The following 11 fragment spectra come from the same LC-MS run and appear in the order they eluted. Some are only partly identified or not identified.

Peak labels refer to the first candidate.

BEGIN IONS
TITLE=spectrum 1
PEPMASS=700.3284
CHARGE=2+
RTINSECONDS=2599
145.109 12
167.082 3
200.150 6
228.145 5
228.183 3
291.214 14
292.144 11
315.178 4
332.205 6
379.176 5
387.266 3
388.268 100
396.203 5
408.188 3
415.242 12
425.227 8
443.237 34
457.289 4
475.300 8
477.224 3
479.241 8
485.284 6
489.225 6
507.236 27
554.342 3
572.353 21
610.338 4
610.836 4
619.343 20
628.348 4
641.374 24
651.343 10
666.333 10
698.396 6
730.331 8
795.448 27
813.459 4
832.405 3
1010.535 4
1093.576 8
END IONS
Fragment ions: y1 (291.214) | y2 (388.268) | y3 (475.300) | y4 (572.353) | b1 (292.144) | b2 (379.176) | b3 (507.236) | y3-H2O (457.289) | y4-H2O (554.342) | y5-H3PO4 (641.374) | y6-H3PO4 (698.396) | y7-H3PO4 (795.448) | y9-H3PO4 (1010.535) | b2-CH4SO (315.178) | b3-CH4SO (443.237) | b3-H2O (489.225) | b6-H3PO4 (730.331) | a3 (479.241) | prec-H3PO4 2+ (651.343) | intact tag (145.109)
Suggested sequence: (itraq4)-M(ox)SQPGS(ph)PSPK(itraq4)
Posterior probability: 99%
Modifications: an iTRAQ 4-plex tag on the N-terminus, oxidation on M1, phosphorylation on S6 and an iTRAQ 4-plex tag on K10
Calculated monoisotopic mass: 1398.6458 Da
Intensity explained: 74%
Stretches of unproven order: P4-S6

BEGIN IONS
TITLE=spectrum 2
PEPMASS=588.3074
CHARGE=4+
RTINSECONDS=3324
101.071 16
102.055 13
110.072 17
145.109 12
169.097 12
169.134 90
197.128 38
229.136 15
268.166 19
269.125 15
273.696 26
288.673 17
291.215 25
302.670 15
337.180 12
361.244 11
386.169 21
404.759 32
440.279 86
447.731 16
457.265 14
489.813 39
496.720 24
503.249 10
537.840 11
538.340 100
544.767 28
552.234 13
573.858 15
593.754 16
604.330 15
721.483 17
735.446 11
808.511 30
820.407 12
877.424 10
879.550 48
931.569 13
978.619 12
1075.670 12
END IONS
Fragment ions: y1 (291.215) | y4 (721.483) | y4 2+ (361.244) | y5 (808.511) | y5 2+ (404.759) | y6 (879.550) | y6 2+ (440.279) | y7 (978.619) | y7 2+ (489.813) | y8 (1075.670) | y8 2+ (538.340) | y9 2+ (573.858) | b8 2+ (552.234) | y2-NH3 2+ (273.696) | b3-H3PO4 (457.265) | b3-H3PO4 2+ (229.136) | b4-H3PO4 (604.330) | b4-H3PO4 2+ (302.670) | b5-H2O 2+ (386.169) | b6-H3PO4 (820.407) | b7-H3PO4 (877.424) | b8-H3PO4 2+ (503.249) | b9-H2O 2+ (593.754) | int(AP) (169.097) | int(PV-CO) (169.134) | int(PV) (197.128) | int(APV) (268.166) | imm(Q) (101.071) | imm(E) (102.055) | intact tag (145.109)
Suggested sequence: (itraq4)-RSS(ph)FSEGQTAPVASGTK(itraq4)K(itraq4)
Posterior probability: 65%
Could also be: (itraq4)-RS(ph)SFSEGQTAPVASGTK(itraq4)K(itraq4) (confidence 35%)

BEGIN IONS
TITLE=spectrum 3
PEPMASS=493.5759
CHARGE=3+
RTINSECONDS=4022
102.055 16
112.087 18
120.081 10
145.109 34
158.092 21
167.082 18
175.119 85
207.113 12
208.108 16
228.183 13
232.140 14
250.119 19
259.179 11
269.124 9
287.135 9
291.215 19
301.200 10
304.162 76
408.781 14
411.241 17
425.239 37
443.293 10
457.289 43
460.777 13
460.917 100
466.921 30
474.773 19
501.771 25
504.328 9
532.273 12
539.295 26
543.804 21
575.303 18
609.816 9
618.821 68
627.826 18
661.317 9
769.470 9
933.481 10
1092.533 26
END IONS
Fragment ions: y1 (175.119) | y2 (304.162) | y4 (532.273) | y5 (661.317) | b1 (232.140) | y1-NH3 (158.092) | y2-NH3 (287.135) | y7-H3PO4 2+ (501.771) | y8-H3PO4 2+ (575.303) | b5-H3PO4 2+ (425.239) | b6-H3PO4 2+ (474.773) | b7-H3PO4 2+ (539.295) | prec-H3PO4 3+ (460.917) | imm(E) (102.055) | imm(R-NH3) (112.087) | imm(F) (120.081) | intact tag (145.109)
Suggested sequence: (itraq4)-SFS(ph)K(itraq4)EVEER
Posterior probability: 99%
Modifications: an iTRAQ 4-plex tag on the N-terminus, phosphorylation on S3 and an iTRAQ 4-plex tag on K4
Calculated monoisotopic mass: 1477.7058 Da
Intensity explained: 55%
Stretches of unproven order: F2-K4, V6-E7

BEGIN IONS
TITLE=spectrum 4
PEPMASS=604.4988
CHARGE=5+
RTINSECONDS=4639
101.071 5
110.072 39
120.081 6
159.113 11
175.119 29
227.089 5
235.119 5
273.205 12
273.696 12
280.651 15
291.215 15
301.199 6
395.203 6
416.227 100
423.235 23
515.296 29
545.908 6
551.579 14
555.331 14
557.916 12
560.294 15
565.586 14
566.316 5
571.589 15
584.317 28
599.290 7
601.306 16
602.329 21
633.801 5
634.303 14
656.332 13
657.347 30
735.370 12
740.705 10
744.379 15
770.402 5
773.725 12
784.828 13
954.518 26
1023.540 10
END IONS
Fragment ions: y1 (175.119) | y3 (423.235) | y4 (560.294) | y4 2+ (280.651) | y5 (657.347) | y6 (744.379) | y8 (954.518) | b2 (301.199) | b3 (416.227) | b4 (515.296) | b5 (602.329) | y9-H3PO4 (1023.540) | b5-H2O (584.317) | a2 (273.205) | int(PH) (235.119) | imm(Q) (101.071) | imm(H) (110.072) | imm(F) (120.081)
Suggested sequence: (itraq4)-GVDVSVGSQHEDRK(itraq4)DS(ph)PISPHFTR
Posterior probability: 85%
Modifications: an iTRAQ 4-plex tag on the N-terminus, an iTRAQ 4-plex tag on K14 and phosphorylation on S16
Calculated monoisotopic mass: 3017.4600 Da
Intensity explained: 64%
Stretches of unproven order: G1-V2, V6-S16, P17-I18, F22-T23

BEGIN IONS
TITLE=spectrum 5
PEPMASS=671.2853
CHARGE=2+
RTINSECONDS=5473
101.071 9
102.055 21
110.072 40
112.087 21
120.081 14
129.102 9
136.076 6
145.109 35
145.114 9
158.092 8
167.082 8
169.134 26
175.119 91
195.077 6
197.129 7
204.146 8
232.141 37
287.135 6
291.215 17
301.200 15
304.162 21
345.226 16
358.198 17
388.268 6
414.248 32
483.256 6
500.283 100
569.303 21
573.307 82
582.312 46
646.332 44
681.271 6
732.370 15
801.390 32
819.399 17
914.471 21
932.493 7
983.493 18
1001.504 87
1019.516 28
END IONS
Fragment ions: y1 (175.119) | y2 (304.162) | y4 (500.283) | b1 (232.141) | b2 (345.226) | y1-NH3 (158.092) | y2-NH3 (287.135) | y4-NH3 (483.256) | y5-H3PO4 (569.303) | y6-H3PO4 (732.370) | b3-H3PO4 (414.248) | a1 (204.146) | imm(E) (102.055) | imm(R-NH3) (112.087) | imm(Y) (136.076) | intact tag (145.109)
Suggested sequence: (itraq4)-SLS(ph)YS(ph)PVER
Posterior probability: 90%
Could also be: (itraq4)-S(ph)LSYS(ph)PVER (confidence 10%)
Modifications: an iTRAQ 4-plex tag on the N-terminus, phosphorylation on S3 and phosphorylation on S5
Calculated monoisotopic mass: 1340.5536 Da
Intensity explained: 44%
Stretches of unproven order: S3-S5, P6-V7

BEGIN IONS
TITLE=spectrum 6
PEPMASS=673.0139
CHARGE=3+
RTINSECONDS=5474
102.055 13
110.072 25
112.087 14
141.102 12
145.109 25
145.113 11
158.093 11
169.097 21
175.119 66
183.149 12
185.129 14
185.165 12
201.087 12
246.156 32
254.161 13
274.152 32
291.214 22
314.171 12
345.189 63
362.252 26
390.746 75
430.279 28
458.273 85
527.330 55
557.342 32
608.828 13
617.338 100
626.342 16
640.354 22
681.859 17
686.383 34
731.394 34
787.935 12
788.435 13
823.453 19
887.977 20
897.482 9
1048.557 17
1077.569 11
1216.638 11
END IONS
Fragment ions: y1 (175.119) | y2 (246.156) | y4 (430.279) | y5 (527.330) | y7 2+ (390.746) | b1 (274.152) | b2 (345.189) | b3 (458.273) | b4 (557.342) | b5 (686.383) | y1-NH3 (158.093) | y12-H3PO4 2+ (617.338) | y13-H3PO4 2+ (681.859) | y14-H3PO4 2+ (731.394) | y15-H3PO4 2+ (787.935) | y16-H3PO4 2+ (823.453) | prec-H3PO4 3+ (640.354) | int(PA-CO) (141.102) | int(PA) (169.097) | int(AL) (185.129) | int(PR) (254.161) | imm(E) (102.055) | imm(R-NH3) (112.087) | intact tag (145.109) | y15-H3PO4 2+ 13C (788.435)
Suggested sequence: (itraq4)-EALVEPASES(ph)PRPALAR
Posterior probability: 90%
Could also be: (itraq4)-EALVEPAS(ph)ESPRPALAR (confidence 5%)
Modifications: an iTRAQ 4-plex tag on the N-terminus and phosphorylation on S10
Calculated monoisotopic mass: 2016.0163 Da
Intensity explained: 79%
Stretches of unproven order: P6-S10, P11-R12, A14-L15

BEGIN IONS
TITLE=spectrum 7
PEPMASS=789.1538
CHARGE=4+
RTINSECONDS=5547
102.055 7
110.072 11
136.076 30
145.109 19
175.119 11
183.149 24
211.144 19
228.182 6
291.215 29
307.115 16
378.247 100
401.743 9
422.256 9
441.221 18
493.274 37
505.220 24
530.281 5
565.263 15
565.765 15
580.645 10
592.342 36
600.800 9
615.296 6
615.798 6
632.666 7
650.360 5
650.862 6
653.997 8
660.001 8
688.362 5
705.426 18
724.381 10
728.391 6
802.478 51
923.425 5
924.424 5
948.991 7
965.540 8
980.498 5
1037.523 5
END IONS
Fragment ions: y1 (291.215) | y2 (378.247) | y3 (493.274) | y4 (592.342) | y5 (705.426) | y6 (802.478) | y6 2+ (401.743) | y7 (965.540) | y12-NH3 2+ (724.381) | b4-H3PO4 (505.220) | int(PL-CO) (183.149) | int(PL) (211.144) | imm(E) (102.055) | imm(Y) (136.076) | intact tag (145.109)
Suggested sequence: (itraq4)-SGM(ox)S(ph)PEQSK(itraq4)TK(itraq4)PDSSIYPLVDSK(itraq4)
Posterior probability: 65%
Could also be: (itraq4)-S(ph)GM(ox)SPEQSK(itraq4)TK(itraq4)PDSSIYPLVDSK(itraq4) (confidence 15%)

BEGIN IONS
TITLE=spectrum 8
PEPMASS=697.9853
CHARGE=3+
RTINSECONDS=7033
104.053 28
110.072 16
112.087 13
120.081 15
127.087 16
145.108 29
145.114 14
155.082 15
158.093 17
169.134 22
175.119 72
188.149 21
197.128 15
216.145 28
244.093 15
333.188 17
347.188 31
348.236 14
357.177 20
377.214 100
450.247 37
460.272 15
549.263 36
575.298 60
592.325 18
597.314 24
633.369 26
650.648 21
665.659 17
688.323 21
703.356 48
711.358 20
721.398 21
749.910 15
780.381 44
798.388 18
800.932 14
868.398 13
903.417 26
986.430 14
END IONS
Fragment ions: y1 (175.119) | y3 (377.214) | y5 (549.263) | b1 (216.145) | b2 (347.188) | b3 (460.272) | b4 (575.298) | b5 (703.356) | y1-NH3 (158.093) | int(DQ) (244.093) | int(LDQ) (357.177) | imm(M) (104.053) | imm(R-NH3) (112.087) | intact tag (145.108)
Suggested sequence: (itraq4)-AMLDQLMGTS(ph)RDGDTTR
Posterior probability: 65%
Could also be: (itraq4)-AMLDQLMGT(ph)SRDGDTTR (confidence 30%)

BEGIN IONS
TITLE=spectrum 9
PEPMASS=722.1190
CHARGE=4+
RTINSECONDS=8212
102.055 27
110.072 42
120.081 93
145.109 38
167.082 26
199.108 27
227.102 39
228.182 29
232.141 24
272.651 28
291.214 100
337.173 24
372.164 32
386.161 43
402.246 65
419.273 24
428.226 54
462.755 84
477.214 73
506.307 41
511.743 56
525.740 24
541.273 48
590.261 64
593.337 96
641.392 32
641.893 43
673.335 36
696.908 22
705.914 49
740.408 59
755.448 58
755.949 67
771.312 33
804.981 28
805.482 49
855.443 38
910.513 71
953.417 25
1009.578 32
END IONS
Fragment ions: y1 (291.214) | y2 (419.273) | y3 (506.307) | y4 (593.337) | y5 (740.408) | y7 (910.513) | y8 (1009.578) | y9 2+ (641.392) | y10 2+ (705.914) | y11 2+ (755.448) | y12 2+ (804.981) | b5 (771.312) | b5 2+ (386.161) | y2-NH3 (402.246) | y10-H2O 2+ (696.908) | b4-H3PO4 2+ (272.651) | b5-H3PO4 (673.335) | b5-H3PO4 2+ (337.173) | b7-H3PO4 (953.417) | b7-H3PO4 2+ (477.214) | b8-H3PO4 2+ (525.740) | b9-H3PO4 2+ (590.261) | int(PE-CO) (199.108) | int(PE) (227.102) | imm(E) (102.055) | imm(F) (120.081) | intact tag (145.109) | y9 2+ 13C (641.893) | y11 2+ 13C (755.949) | y12 2+ 13C (805.482)
Suggested sequence: (itraq4)-RSS(ph)SELS(ph)PEVVEK(itraq4)VGLFSSQK(itraq4)
Posterior probability: 40%
Could also be: (itraq4)-RSSS(ph)ELS(ph)PEVVEK(itraq4)VGLFSSQK(itraq4) (confidence 30%); (itraq4)-RS(ph)SSELS(ph)PEVVEK(itraq4)VGLFSSQK(itraq4) (confidence 30%)

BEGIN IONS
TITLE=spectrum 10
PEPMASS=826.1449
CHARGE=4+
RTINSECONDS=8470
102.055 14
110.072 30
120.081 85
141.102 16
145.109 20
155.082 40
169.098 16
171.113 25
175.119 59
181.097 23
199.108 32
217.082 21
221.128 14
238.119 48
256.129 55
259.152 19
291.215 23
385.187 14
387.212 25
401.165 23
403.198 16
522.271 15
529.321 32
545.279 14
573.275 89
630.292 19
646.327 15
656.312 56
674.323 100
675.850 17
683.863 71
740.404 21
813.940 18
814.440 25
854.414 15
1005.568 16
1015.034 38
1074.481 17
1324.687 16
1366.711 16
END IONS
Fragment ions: y1 (175.119) | y4 (529.321) | b1 (259.152) | b2 (387.212) | b4 (573.275) | b5 (674.323) | b9 (1074.481) | y13-H3PO4 (1366.711) | y13-H3PO4 2+ (683.863) | y14-H3PO4 2+ (740.404) | y15-H3PO4 2+ (813.940) | y19-H3PO4 2+ (1015.034) | b5-H2O (656.312) | b7-H2O (854.414) | a4 (545.279) | a5 (646.327) | int(PA-CO) (141.102) | int(PG) (155.082) | int(PA) (169.098) | int(TP-CO) (171.113) | int(TP-H2O) (181.097) | int(TP) (199.108) | int(DT) (217.082) | int(TPG-H2O) (238.119) | int(TPG) (256.129) | int(PTSD) (401.165) | int(PGTF) (403.198) | imm(E) (102.055) | imm(F) (120.081) | intact tag (145.109) | y15-H3PO4 2+ 13C (814.440)
Suggested sequence: (itraq4)-NQGETPTSDTPGTFFLPASLSANNT(ph)PTRR
Posterior probability: 50%
Could also be: (itraq4)-NQGETPTSDTPGTFFLPAS(ph)LSANNTPTRR (confidence 20%); (itraq4)-NQGETPTSDTPGTFFLPASLS(ph)ANNTPTRR (confidence 20%)

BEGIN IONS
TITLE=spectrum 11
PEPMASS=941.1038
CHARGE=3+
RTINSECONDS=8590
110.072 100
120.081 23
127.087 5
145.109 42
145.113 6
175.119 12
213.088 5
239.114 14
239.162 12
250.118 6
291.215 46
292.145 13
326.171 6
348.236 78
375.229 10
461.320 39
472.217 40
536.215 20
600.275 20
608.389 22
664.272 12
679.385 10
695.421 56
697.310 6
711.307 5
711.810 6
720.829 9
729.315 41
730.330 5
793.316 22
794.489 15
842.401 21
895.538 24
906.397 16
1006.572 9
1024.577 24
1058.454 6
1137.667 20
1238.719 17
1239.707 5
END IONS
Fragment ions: y1 (291.215) | y2 (348.236) | y3 (461.320) | y4 (608.389) | y5 (695.421) | y6 (794.489) | y7 (895.538) | y8 (1024.577) | y9 (1137.667) | y10 (1238.719) | b1 (292.145) | b3 (536.215) | b4 (664.272) | b5 (793.316) | b6 (906.397) | y8-H2O (1006.572) | y11-H2O 2+ (679.385) | b3-CH4SO (472.217) | b4-CH4SO (600.275) | b5-CH4SO (729.315) | b6-CH4SO (842.401) | int(HT) (239.114) | imm(H) (110.072) | imm(F) (120.081) | intact tag (145.109)
Suggested sequence: (itraq4)-M(ox)EDQELM(ox)S(ph)PEHTLETVSFLGK(itraq4)
Posterior probability: 95%
Modifications: an iTRAQ 4-plex tag on the N-terminus, oxidation on M1, oxidation on M7, phosphorylation on S8 and an iTRAQ 4-plex tag on K21
Calculated monoisotopic mass: 2820.2843 Da
Intensity explained: 88%
Stretches of unproven order: E2-D3, M7-H11

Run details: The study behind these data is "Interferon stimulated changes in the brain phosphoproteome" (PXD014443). The sample originates from Mus musculus. Sample details: material: primary astrocytes; extract: singly phosphorylated peptides; fraction: 2. Protease: trypsin. Which instrument? Q Exactive.